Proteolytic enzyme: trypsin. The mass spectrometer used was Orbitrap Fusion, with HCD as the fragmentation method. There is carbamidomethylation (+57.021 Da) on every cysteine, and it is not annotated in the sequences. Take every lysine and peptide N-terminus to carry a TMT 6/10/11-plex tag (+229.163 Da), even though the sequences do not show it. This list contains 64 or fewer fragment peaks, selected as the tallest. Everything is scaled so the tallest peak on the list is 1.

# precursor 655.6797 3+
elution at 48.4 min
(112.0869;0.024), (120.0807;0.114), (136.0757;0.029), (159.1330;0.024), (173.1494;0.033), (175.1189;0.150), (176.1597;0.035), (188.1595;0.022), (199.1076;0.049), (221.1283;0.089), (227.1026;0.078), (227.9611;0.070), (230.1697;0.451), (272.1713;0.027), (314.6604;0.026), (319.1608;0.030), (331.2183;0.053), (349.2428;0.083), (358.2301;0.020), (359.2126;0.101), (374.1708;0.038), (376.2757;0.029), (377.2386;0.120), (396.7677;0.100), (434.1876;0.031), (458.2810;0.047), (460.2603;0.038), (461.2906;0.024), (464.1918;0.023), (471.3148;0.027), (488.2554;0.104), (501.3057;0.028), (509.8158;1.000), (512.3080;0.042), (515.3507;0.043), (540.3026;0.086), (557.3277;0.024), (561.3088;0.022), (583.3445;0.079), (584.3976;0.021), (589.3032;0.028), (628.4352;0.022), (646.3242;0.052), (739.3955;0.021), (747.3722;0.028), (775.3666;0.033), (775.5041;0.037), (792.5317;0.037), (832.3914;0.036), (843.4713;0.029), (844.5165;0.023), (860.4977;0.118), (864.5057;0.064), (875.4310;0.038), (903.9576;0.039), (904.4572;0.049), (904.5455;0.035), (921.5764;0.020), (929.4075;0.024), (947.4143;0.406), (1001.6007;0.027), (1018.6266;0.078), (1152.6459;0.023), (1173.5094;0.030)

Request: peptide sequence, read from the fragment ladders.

The precursor is at m/z 655.6797, its charge is 3+, and its neutral mass is 1964.017 Da.

y series, read from the C-terminus, beginning at water plus a proton (19.018):
y1 175.1189: +156.1011 = R
y(n) 792.5317: +617.4128 = a gap of unknown composition
y(n) 921.5764: +129.0447 = E
y(n) 1018.6266: +97.0502 = P
MH+ minus the last y ion: 946.40 = a gap of unknown composition

b series read N-terminus first; origin at a proton (1.007):
b1 359.2126: +358.2053 = E with the terminal +229.16
b2 488.2554: +129.0428 = E
b3 589.3032: +101.0478 = T
b4 646.3242: +57.0210 = G
b5 775.3666: +129.0424 = E
b6 832.3914: +57.0248 = G
b7 947.4143: +115.0229 = D
b9 1173.5094: +226.0951 = possibly E + P

Together the steps give EETGEGDPE[617.4128 Da]R, with each open stretch written as its mass.

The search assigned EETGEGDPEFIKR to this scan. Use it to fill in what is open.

617.4128 Da is FIK[TMT6plex], whose residues add up to 617.410.
Calculated mass 1964.026 Da; observed 1964.017 Da.

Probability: 0.99
Labelled peaks: 175.1189 is y1 | 792.5317 is y4 | 396.7677 is y4++ | 921.5764 is y5 | 461.2906 is y5++ | 1018.6266 is y6 | 509.8158 is y6++ | 739.3955 is y11++ | 359.2126 is b1 | 488.2554 is b2 | 589.3032 is b3 | 646.3242 is b4 | 775.3666 is b5 | 832.3914 is b6 | 947.4143 is b7 | 1173.5094 is b9 | 515.3507 is y2-NH3 | 628.4352 is y3-NH3 | 775.5041 is y4-NH3 | 904.5455 is y5-NH3 | 1001.6007 is y6-NH3 | 501.3057 is y6-NH3++ | 929.4075 is b7-H2O | 331.2183 is a1 | 460.2603 is a2 | 561.3088 is a3 | 747.3722 is a5 | 199.1076 is int PE-CO | 227.1026 is int PE | 374.1708 is int PEF | 844.5165 is int PEFIK | 112.0869 is Imm-R-NH3 | 120.0807 is Imm-F | 230.1697 is cleaved tag